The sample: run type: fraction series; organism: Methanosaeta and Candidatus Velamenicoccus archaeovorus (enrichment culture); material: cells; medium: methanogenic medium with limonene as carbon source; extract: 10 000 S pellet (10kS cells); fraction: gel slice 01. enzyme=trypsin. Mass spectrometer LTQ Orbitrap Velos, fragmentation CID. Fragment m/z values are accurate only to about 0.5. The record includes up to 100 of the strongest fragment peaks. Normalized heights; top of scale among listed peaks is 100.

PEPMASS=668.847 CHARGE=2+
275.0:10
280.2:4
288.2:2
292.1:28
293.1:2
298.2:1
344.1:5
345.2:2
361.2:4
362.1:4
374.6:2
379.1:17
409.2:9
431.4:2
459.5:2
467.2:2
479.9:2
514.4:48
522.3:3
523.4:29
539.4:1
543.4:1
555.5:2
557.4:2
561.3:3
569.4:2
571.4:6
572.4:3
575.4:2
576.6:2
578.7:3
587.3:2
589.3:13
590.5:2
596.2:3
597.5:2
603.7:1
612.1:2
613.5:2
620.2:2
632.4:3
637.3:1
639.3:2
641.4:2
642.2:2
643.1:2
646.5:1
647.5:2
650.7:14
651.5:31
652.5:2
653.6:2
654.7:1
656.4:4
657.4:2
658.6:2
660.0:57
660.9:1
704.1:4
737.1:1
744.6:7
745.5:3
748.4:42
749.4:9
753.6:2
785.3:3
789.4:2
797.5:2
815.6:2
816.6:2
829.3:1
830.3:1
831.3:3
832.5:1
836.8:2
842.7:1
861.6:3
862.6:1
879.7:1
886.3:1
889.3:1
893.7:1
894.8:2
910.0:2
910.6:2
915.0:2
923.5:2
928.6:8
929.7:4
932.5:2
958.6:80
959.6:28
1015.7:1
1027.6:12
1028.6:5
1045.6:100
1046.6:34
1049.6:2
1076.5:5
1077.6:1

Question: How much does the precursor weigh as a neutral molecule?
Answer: The value is 1335.679 Da, the product of (m/z − 1.00728) and 2.

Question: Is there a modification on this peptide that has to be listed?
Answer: No, none.

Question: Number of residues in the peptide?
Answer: Residue count: 11.

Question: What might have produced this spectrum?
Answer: YQSPLPEISFR
Conf.: 0.99

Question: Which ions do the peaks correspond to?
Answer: 409.2 y3; 522.3 y4; 651.5 y5; 748.4 y6; 861.6 y7; 431.4 y7++; 958.6 y8; 479.9 y8++; 1045.6 y9; 523.4 y9++; 292.1 b2; 379.1 b3; 589.3 b5; 928.6 b8; 1027.6 y9-H2O; 514.4 y9-H2O++; 275.0 b2-NH3; 361.2 b3-H2O; 571.4 b5-H2O; 561.3 a5; 660.0 parent-H2O++; 590.5 b5 isotope; 652.5 y5 isotope; 749.4 y6 isotope; 862.6 y7 isotope; 929.7 b8 isotope; 959.6 y8 isotope; 1046.6 y9 isotope

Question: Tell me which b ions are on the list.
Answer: b2, b3, b5 and b8.

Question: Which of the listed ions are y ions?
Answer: y3, y4, y5, y6, y7, y8 and y9.

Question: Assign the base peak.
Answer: m/z 1045.6 is labelled y9, which refers to the last 9 residues (SPLPEISFR), charge 1+.

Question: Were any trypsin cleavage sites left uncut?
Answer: No, none.